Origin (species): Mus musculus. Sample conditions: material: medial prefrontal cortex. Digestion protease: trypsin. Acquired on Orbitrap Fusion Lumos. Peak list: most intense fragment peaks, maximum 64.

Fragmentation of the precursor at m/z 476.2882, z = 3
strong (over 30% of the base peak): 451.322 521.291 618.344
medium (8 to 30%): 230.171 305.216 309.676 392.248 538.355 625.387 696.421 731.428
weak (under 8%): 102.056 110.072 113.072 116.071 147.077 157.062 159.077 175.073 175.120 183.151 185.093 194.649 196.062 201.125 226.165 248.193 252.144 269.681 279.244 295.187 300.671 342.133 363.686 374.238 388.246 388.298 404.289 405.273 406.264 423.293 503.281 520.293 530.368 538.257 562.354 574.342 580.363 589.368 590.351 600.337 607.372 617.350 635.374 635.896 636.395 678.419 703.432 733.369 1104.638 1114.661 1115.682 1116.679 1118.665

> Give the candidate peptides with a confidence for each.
{"[TMTpro]-TDPLASSK[TMTpro]": "99%"}

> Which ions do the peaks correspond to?
b(2) 521.291 | b(3) 618.344 | y(1) 451.322 | y(3) 625.387 | y(2) 538.355 | y(4) 696.421 | b(4) 731.428 | whole tag 305.216 | b(1) 406.264 | a(4) 703.432 | b(2)-18 503.281 | internal-SS-28 147.077 | y(4)-18 678.419 | b(3)-18 600.337 | a(3) 590.351 | internal-AS 159.077 | y(2)^2+ 269.681 | y(3)-18 607.372 | y(1)^2+ 226.165 | internal-SS 175.073 | internal-SS-18 157.062

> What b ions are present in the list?
b1, b2, b3 and b4.

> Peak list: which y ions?
y1, y2, y3 and y4.

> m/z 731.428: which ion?
m/z 731.428 is due to b(4), that is, the first 4 residues (TDPL), charge 1+.